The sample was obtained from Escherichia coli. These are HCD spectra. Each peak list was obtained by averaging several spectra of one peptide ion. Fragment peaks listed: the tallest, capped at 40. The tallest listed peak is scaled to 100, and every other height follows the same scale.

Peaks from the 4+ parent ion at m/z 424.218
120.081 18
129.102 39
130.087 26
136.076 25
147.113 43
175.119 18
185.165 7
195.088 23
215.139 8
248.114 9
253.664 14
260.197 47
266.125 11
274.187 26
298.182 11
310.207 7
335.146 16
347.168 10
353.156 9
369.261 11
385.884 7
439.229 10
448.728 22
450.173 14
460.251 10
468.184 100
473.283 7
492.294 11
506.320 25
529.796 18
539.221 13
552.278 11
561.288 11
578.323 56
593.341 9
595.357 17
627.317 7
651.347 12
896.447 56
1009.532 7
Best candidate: HGASDAPLRLN(+0.98)GEDLK
Confidence: confident, 99%
Next best: n/a
Mods: deamidation on N11
Chemical formula: C71H116N22O26
Bond coverage: 9 of 15
Taxon: Escherichia coli
Annotation: 129.102 -> y1-H2O | 130.087 -> y1-NH3 | 147.113 -> y1 | 195.088 -> b2 | 248.114 -> b3-H2O | 260.197 -> y2 | 266.125 -> b3 | 335.146 -> b4-H2O | 353.156 -> b4 | 385.884 -> y10(3+) | 450.173 -> b5-H2O | 468.184 -> b5 | 529.796 -> y9(2+) | 539.221 -> b6 | 561.288 -> y5 | 578.323 -> y10(2+) | 595.357 -> int(PLRLN(+0.98))